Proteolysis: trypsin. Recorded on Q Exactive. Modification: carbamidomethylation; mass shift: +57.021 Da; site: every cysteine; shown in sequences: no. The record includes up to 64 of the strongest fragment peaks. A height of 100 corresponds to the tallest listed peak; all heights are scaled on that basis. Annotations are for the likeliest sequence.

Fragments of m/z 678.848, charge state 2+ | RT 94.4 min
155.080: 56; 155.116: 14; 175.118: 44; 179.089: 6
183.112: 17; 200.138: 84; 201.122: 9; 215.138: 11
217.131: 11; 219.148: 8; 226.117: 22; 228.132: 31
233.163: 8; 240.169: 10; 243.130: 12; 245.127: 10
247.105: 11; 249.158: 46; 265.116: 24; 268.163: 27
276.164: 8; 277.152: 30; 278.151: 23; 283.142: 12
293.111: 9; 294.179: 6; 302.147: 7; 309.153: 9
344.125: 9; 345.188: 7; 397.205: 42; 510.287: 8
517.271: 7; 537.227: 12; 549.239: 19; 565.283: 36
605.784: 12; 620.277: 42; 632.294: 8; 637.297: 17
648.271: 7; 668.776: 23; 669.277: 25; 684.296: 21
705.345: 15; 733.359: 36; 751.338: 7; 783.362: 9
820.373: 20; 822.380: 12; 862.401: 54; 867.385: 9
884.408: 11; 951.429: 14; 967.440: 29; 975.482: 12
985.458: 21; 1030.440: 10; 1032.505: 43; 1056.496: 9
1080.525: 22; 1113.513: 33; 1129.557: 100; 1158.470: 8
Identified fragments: no assignments
Candidate: no confident match